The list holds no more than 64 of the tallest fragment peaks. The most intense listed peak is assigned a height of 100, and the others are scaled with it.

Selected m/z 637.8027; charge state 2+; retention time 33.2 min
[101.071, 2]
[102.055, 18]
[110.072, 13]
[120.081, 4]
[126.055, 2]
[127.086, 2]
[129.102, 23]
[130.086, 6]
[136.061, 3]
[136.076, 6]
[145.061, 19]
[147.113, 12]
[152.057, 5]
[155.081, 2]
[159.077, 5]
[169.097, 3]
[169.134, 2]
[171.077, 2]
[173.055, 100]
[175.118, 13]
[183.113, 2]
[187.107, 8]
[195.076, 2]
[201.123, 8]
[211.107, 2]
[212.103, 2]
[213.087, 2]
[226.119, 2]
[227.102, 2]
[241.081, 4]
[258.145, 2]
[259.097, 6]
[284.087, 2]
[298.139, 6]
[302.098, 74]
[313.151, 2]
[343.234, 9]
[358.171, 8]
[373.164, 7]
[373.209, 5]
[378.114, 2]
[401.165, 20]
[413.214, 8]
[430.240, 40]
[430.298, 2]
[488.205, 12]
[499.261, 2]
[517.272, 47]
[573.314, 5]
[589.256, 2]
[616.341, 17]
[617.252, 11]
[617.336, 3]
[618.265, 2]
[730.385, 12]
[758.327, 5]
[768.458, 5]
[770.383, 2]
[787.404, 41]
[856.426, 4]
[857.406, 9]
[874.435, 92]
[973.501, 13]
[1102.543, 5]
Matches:
1) [Carbamyl]-EEVSGNVSPGTR	99%
PTMs: carbamylation on the N-terminus
Chemical formula: C50H83N17O22
Precursor error: +0.8 ppm
Backbone bonds with an ion: 9 of 11
Protein match: Fibrinogen alpha chain (FGA, P02671)
Position in protein: 414-425
Taxon: Homo sapiens
Precursor neutral mass: 1273.591 Da
Order taken from the database: P9-T11
Peak assignments:
175.118 y1
430.240 y4
517.272 y5
616.341 y6
730.385 y7
787.404 y8
874.435 y9
973.501 y10
1102.543 y11
173.055 b1
302.098 b2
401.165 b3
758.327 b7
413.214 y4-NH3
499.261 y5-H2O
770.383 y8-NH3
856.426 y9-H2O
857.406 y9-NH3
284.087 b2-H2O
145.061 a1
127.086 int PG-CO
155.081 int PG
159.077 int GT
169.097 int VS-H2O
187.107 int VS
358.171 int VSGN
102.055 imm E

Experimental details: Organism of origin: Homo sapiens. Sample details: material: saphenous vein tissue; clinical group: normal saphenous vein; extract: 0.5 M NaCl extract. Precursor fragmentation: HCD.